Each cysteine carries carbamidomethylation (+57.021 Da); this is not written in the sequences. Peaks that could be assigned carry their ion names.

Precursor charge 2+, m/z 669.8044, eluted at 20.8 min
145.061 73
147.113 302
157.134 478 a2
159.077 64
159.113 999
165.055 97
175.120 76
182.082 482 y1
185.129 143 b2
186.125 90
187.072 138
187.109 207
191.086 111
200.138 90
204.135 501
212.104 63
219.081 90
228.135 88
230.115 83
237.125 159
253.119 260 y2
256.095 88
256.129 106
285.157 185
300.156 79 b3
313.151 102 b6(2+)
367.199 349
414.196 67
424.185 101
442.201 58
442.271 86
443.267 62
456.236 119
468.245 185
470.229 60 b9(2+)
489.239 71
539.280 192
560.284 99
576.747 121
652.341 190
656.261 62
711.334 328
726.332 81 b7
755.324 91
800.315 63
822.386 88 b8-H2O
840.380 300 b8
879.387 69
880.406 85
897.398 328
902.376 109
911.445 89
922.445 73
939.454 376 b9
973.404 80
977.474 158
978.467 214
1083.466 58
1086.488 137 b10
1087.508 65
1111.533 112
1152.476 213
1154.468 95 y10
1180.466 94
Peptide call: ALDTSHTNVM[Oxidation]AY (high, 99%)
Modifications: oxidation on M10
Elemental formula: C56H87N15O21S
Precursor error: +1.6 ppm
Intensity explained: 26%
Bonds covered: 8 of 11
Precursor neutral mass: 1337.594 Da
Stretches of unproven order: A1-L2, T4-H6

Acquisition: Sample conditions: organism: Plasmodium falciparum; strain: NF54; extract: streptavidin pull-down of biotinylated proteins; method: nanoLC-MS/MS Orbitrap Exploris 480 DDA positive mode. Enzymatic digestion was performed using trypsin. MS/MS fragmentation: HCD.